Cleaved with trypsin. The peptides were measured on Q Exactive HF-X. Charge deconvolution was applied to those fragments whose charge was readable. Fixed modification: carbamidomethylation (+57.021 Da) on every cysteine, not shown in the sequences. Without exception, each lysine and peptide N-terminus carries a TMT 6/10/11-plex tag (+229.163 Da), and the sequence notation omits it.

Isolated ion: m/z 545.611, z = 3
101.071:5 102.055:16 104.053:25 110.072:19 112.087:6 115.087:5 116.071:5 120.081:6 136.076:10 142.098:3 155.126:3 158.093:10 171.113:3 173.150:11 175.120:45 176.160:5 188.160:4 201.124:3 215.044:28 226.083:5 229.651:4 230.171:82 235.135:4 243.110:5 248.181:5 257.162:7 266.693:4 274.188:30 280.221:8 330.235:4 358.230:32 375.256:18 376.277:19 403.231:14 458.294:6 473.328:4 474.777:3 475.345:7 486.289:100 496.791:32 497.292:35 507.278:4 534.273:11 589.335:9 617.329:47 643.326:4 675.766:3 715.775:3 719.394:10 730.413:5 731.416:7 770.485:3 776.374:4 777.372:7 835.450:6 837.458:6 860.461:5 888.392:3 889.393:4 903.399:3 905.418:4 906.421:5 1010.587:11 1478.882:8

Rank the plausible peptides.
* QQMLENQMEVR - almost certain

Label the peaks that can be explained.
| m/z | ion |
|---|---|
| 175.120 | y1 |
| 274.188 | y2 |
| 403.231 | y3 |
| 534.273 | y4 |
| 776.374 | y6 |
| 905.418 | y7 |
| 358.230 | b1 |
| 486.289 | b2 |
| 617.329 | b3 |
| 730.413 | b4 |
| 158.093 | y1-NH3 |
| 257.162 | y2-NH3 |
| 888.392 | y7-NH3 |
| 330.235 | a1 |
| 458.294 | a2 |
| 589.335 | a3 |
| 243.110 | NQ internal |
| 101.071 | Imm-Q |
| 102.055 | Imm-E |
| 104.053 | Imm-M |
| 112.087 | Imm-R-NH3 |
| 230.171 | tag ion |

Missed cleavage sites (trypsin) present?
No, none.